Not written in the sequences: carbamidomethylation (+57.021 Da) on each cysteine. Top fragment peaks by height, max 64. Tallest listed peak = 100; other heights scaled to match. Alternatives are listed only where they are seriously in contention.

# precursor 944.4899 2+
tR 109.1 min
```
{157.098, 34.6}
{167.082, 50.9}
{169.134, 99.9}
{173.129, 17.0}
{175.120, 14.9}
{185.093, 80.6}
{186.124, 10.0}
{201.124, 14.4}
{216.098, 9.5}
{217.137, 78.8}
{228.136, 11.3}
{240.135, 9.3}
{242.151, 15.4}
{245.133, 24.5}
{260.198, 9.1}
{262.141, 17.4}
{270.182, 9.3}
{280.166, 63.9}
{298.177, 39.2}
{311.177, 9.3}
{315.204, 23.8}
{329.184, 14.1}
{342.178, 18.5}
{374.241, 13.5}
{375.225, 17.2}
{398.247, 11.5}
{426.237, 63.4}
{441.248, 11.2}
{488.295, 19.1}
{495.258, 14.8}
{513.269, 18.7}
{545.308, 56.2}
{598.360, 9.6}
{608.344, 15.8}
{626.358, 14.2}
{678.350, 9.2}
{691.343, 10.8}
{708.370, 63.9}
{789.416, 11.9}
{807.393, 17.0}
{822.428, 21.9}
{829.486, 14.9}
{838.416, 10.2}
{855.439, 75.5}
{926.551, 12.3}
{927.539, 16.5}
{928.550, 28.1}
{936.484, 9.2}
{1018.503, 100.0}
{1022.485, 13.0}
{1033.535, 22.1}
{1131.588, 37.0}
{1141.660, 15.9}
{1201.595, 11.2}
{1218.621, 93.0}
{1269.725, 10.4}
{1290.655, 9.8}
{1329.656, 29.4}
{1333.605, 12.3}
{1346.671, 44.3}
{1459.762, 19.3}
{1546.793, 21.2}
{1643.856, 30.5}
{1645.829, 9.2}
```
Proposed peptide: LMPSLQSLYFYGNNIK
ID confidence: almost certain
Next best: none in contention
Modifications: none | Molecular formula: C88H134N20O24S | Mass error: +2.7 ppm | Neutral mass: 1886.965 Da | Order not shown by the fragments: L1-M2, G12-N13, I15-K16
Assigned peaks:
260.20: y2 +IK
374.24: y3 +N
545.31: y5 +GN
708.37: y6 +Y
855.44: y7 +F
1018.50: y8 +Y
1131.59: y9 +L
1218.62: y10 +S
1346.67: y11 +Q
1459.76: y12 +L
1546.79: y13 +S
1643.86: y14 +P
822.43: y14 2+
245.13: b2 +LM
1033.54: b9
691.34: y6-NH3
838.42: y7-NH3
1201.60: y10-NH3
1329.66: y11-NH3
217.14: a2
157.10: int(PS-CO)
167.08: int(PS-H2O)
173.13: int(SL-CO)
185.09: int(PS)
201.12: int(SL)
216.10: int(QS)
228.14: int(NI)
242.15: int(LQ)
280.17: int(PSL-H2O)
298.18: int(PSL)
329.18: int(SLQ)
342.18: int(NNI)
426.24: int(PSLQ)
513.27: int(PSLQS)

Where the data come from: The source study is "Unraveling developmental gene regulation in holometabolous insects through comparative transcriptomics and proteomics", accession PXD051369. This one is from Bombyx mori. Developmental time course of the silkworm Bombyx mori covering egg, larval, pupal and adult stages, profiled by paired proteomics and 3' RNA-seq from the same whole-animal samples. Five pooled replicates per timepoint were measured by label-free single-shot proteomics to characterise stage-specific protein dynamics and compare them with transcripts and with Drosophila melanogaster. The protease here was trypsin. The fragmentation method was HCD, and the measurements were made on Orbitrap Exploris 480.